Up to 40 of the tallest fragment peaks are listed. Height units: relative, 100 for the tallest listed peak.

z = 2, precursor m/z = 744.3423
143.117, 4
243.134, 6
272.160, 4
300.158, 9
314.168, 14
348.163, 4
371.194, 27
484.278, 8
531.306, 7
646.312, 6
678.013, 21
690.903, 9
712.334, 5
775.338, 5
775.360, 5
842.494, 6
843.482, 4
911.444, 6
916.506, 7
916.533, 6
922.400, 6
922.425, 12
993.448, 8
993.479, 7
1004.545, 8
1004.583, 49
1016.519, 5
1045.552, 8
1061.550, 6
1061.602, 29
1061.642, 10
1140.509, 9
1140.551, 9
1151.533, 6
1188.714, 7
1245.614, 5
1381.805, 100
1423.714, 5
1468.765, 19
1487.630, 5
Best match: SLM(ox)FAFEGGYHGR [90%]
Molecular formula: C67H94N18O19S
Mass error: +2.5 ppm
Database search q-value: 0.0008
Stretches of unproven order: S1-M3, G8-R13
Fragment ions: 646.31 -> y6; 775.34 -> y7; 922.43 -> y8; 993.45 -> y9; 1140.51 -> y10; 348.16 -> b3

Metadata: Proteolysis was carried out with trypsin. MS/MS acquired on Q Exactive HF.